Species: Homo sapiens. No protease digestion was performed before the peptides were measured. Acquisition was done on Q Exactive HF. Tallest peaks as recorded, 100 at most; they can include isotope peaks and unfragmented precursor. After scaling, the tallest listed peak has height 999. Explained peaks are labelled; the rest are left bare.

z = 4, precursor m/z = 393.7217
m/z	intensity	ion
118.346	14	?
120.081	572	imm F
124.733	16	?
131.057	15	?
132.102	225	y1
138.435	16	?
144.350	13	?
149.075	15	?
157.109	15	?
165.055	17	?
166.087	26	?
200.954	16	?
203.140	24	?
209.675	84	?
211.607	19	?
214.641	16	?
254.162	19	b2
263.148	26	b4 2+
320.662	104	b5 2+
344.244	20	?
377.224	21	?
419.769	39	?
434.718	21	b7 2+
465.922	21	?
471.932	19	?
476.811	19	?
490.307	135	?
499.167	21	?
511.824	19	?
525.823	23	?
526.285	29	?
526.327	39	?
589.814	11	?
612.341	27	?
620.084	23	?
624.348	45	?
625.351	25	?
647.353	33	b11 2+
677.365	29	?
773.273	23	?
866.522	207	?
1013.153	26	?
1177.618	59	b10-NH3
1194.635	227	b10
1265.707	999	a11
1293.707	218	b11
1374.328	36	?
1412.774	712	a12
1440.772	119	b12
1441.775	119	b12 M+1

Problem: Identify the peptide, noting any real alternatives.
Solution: RPRDDLDRLGVFL (confidence 99%)

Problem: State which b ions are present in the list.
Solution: b2, b4, b5, b7, b10, b11 and b12.